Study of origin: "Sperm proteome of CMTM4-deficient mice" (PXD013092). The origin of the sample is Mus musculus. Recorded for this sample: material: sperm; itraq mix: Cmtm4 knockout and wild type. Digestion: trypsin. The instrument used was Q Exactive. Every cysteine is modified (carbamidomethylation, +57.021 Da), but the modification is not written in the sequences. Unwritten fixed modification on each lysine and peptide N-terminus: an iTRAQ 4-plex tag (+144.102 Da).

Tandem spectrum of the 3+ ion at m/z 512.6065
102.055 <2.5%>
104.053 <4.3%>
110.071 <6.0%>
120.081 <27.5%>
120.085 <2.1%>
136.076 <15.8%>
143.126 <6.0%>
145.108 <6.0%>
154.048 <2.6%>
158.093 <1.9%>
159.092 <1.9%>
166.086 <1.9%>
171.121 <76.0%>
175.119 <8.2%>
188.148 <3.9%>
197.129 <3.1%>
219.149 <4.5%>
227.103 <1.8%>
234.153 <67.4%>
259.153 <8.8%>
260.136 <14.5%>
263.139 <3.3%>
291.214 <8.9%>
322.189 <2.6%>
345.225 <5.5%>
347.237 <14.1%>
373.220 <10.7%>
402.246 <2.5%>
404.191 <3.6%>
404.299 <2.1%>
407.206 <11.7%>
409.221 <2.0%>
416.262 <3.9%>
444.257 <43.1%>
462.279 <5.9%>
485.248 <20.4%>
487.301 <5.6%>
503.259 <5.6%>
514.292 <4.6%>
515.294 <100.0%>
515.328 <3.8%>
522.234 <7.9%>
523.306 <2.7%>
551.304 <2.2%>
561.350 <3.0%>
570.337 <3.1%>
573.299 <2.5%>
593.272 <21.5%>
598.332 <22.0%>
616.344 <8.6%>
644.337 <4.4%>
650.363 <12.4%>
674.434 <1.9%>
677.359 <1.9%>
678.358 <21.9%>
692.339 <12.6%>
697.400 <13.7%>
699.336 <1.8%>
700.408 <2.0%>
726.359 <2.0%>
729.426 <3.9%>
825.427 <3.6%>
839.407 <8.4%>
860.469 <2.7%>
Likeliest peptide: NPEIVFVADMTR
Probability correct: 0.99
Calculated mass: 1534.7935 Da
Error: +2.7 ppm
Matched intensity: 26%
Cleavages seen: 9 of 11
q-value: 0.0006
Protein match: Intermembrane lipid transfer protein VPS13A (Vps13a, Q5H8C4)
Protein positions: 1553-1564
Taxon: Mus musculus
Labelled peaks: 120.081 imm. F | 598.332 b4 | 593.272 y5 | 485.248 b3 | 697.400 b5 | 692.339 y6 | 407.206 y3 | 259.153 b1 | 839.407 y7 | 175.119 y1 | 522.234 y4 | 145.108 whole tag | 104.053 imm. M | 570.337 a4 | 102.055 imm. E | 158.093 y1-NH3